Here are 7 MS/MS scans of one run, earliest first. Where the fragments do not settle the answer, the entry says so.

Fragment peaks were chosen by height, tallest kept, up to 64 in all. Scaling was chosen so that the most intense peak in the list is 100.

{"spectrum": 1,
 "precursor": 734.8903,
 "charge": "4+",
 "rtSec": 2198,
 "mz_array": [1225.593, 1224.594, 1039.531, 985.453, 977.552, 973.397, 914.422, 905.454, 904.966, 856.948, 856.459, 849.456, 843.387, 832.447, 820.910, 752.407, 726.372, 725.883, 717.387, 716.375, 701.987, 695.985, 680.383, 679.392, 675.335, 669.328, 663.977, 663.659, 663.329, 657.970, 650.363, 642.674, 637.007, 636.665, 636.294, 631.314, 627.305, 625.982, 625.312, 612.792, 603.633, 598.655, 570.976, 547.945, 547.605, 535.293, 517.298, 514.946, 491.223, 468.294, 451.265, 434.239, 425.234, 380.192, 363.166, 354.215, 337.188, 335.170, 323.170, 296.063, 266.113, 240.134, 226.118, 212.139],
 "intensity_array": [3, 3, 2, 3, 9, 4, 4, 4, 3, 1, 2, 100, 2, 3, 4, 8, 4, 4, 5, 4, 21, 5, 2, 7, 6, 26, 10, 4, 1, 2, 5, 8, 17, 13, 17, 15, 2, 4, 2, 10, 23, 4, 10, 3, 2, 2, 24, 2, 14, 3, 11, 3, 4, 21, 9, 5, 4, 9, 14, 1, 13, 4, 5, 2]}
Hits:
#1 QIAAVM(+15.99)SRAQGLPKGSVPAAAAESPSMHR via the M+2 peak [0.50]
Assigned peaks: 570.98 [b17^3]; 612.79 [y12^2]; 627.31 [y5]; 725.88 [b14-17^2]; 843.39 [y7]; 914.42 [y8]; 985.45 [y9]; 1224.59 [y12]; 1225.59 [y12 13C]

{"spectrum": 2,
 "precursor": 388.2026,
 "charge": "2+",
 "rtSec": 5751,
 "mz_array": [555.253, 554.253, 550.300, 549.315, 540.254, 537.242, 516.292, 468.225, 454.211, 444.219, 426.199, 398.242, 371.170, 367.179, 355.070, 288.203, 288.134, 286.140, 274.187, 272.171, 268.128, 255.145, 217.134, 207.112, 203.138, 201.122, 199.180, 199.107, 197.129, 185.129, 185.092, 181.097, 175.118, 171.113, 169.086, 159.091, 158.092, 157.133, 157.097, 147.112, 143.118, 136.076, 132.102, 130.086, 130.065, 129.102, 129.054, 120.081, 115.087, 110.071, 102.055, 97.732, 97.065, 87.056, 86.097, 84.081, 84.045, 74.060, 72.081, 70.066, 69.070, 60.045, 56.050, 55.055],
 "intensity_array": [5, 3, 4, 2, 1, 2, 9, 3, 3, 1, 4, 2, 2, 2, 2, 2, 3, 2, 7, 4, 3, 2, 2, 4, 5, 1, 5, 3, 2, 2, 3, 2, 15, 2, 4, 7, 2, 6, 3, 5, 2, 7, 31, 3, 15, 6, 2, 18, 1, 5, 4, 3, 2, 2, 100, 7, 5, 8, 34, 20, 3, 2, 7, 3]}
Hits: no confident match

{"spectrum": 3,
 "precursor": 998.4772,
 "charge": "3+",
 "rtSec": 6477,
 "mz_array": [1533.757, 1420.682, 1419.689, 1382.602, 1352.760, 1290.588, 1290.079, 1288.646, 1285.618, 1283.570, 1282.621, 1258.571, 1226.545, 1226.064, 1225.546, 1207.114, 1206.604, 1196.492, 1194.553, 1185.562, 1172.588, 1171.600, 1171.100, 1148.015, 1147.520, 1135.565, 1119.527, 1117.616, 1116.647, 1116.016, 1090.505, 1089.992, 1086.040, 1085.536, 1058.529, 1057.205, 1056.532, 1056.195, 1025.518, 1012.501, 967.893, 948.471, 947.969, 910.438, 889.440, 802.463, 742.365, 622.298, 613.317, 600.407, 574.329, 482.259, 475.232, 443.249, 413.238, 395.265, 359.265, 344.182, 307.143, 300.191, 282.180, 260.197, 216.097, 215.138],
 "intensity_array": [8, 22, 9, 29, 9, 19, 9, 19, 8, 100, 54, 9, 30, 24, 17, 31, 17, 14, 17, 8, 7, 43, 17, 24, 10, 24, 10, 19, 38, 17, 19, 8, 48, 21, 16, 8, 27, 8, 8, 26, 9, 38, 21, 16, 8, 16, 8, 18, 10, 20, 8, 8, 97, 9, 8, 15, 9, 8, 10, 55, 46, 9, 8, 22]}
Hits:
#1 VVTIEGVDSNM(+15.99)C(+57.02)C(+57.02)GTHVSN(+0.98)LSDLQVIK via the M+1 peak [0.45]
#2 VVTIEGVDSNM(+15.99)C(+57.02)C(+57.02)GTHVSNLSDLQVIK via the M+2 peak [0.30]
#3 VVTIEGVDSN(+0.98)M(+15.99)C(+57.02)C(+57.02)GTHVSNLSDLQVIK via the M+1 peak [0.15]
Assigned peaks (top candidate): 260.20 [y2]; 282.18 [b3-18]; 300.19 [b3]; 344.18 [int(TIE)]; 359.27 [y3]; 395.27 [b4-18]; 443.25 [int(VTIE)]; 600.41 [y5]; 802.46 [y7]; 1090.51 [y19^2]; 1116.02 [y20-64^2]; 1117.62 [y10]; 1148.02 [y20^2]; 1226.06 [y22^2]; 1258.57 [y23-64^2]; 1290.59 [y23^2]

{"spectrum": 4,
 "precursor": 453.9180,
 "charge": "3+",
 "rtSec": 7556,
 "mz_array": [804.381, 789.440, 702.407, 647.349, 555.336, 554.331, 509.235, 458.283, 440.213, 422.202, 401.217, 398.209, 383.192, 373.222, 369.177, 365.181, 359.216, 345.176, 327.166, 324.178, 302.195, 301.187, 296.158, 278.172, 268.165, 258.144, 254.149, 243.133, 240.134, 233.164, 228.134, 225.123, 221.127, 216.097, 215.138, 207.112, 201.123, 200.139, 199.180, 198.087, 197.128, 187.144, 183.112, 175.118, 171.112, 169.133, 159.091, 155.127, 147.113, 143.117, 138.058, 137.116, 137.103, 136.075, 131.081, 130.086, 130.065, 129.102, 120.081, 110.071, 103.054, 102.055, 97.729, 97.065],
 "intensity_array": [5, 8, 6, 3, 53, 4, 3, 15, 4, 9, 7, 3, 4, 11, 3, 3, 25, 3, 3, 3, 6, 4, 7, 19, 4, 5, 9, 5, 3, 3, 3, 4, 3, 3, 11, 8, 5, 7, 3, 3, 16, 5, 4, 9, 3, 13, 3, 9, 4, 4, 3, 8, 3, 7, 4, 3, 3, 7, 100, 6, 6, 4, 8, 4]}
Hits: none found

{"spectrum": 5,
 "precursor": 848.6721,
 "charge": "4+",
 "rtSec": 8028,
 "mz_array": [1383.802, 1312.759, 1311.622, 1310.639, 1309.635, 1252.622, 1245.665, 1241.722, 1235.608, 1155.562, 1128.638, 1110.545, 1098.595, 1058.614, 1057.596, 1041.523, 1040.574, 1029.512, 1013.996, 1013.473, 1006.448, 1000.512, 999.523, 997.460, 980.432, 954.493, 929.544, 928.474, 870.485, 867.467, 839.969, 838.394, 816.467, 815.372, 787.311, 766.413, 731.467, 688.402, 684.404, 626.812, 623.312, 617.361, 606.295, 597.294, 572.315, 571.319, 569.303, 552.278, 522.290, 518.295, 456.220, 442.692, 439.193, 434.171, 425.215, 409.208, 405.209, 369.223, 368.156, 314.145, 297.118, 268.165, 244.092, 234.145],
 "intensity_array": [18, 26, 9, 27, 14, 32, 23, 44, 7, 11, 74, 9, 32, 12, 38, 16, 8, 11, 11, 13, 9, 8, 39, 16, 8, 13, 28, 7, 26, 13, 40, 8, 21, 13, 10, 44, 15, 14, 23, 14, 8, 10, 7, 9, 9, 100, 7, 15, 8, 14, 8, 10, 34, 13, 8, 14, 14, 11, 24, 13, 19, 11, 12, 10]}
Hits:
#1 NEEKDNGPLITLADEKEELPNSSTPFLFDK via the M+1 peak [0.99]
Monoisotopic mass: 3389.6515 Da
Organism: Mus musculus
Assigned peaks: 244.09 [b2]; 268.17 [int(GPL)]; 409.21 [y3]; 434.17 [b8-17^2]; 442.69 [b8^2]; 522.29 [y4]; 597.29 [b11-18^2]; 606.30 [b11^2]; 626.81 [y11^2]; 766.41 [y6]; 787.31 [b7]; 867.47 [y7]; 954.49 [y8]; 980.43 [b9-17]; 997.46 [b9]; 1013.47 [b18^2]; 1041.52 [y9]; 1110.55 [b10]; 1155.56 [y10]; 1235.61 [y11-17]; 1252.62 [y11]

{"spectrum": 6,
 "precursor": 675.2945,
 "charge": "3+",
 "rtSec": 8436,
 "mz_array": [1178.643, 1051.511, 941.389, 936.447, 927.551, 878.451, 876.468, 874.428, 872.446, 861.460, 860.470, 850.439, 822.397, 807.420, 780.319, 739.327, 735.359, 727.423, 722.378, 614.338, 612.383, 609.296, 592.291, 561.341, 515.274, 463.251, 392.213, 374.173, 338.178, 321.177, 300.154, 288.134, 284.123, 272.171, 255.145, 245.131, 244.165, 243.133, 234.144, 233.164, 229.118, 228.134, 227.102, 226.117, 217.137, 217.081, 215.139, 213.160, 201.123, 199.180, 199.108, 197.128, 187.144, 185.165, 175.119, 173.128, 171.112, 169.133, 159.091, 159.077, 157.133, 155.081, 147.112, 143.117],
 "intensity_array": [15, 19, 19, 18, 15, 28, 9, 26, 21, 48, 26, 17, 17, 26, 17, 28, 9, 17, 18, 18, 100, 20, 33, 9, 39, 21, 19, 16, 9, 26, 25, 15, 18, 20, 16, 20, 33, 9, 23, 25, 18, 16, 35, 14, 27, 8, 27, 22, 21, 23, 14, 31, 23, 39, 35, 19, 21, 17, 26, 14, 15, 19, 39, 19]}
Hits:
#1 GPEYDAFLDEFM(+15.99)EAASSK via the M+1 peak [0.99]
Monoisotopic mass: 2021.8564 Da
Organism: Mus musculus
Assigned peaks: 147.11 [y1]; 155.08 [b2]; 234.14 [y2]; 284.12 [b3]; 288.13 [y6-17^2]; 321.18 [y3]; 392.21 [y4]; 463.25 [y5]; 592.29 [y6]; 739.33 [y7]; 780.32 [b7]; 822.40 [y8-64]

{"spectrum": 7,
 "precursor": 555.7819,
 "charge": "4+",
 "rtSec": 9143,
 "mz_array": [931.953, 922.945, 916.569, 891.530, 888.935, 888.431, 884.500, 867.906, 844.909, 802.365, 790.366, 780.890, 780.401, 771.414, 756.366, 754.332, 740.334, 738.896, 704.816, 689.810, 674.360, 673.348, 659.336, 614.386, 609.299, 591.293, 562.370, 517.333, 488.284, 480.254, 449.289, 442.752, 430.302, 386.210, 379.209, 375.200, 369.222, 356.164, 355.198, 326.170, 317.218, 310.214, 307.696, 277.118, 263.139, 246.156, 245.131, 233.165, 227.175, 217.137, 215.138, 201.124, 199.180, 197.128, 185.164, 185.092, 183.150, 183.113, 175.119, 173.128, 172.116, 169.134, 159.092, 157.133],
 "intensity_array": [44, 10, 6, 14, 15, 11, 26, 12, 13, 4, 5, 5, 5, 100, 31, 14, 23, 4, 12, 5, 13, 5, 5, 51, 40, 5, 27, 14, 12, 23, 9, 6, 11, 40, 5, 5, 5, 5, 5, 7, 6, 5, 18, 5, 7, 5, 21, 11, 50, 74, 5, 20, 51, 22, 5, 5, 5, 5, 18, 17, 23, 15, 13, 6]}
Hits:
#1 MLISSEDVLHSWAVPSLGLK and a calcium ion in place of two protons (+37.947 Da), position not fixed by the fragments [0.90]
Assigned peaks: 159.09 [imm W]; 217.14 [a2]; 245.13 [b2]; 307.70 [y6^2]; 317.22 [y3]; 355.20 [int(AVPS)]; 430.30 [y4]; 517.33 [y5]; 614.39 [y6]; 659.34 [y18^3]; 754.33 [b13^2]; 780.40 [y14^2]; 844.91 [y15^2]; 888.43 [y16^2]; 888.94 [y16^2 13C]; 922.95 [y17-18^2]; 931.95 [y17^2]

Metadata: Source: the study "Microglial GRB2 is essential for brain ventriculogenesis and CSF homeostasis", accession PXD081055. The biological material was derived from Mus musculus. Sample details: material: whole brain; genotype: microglia-specific Grb2 knockout (Cx3cr1-Cre Grb2 fl/fl); health: hydrocephalus. Proteins were proteolysed with trypsin. Fragment spectra were generated by HCD and measured on Q Exactive Plus.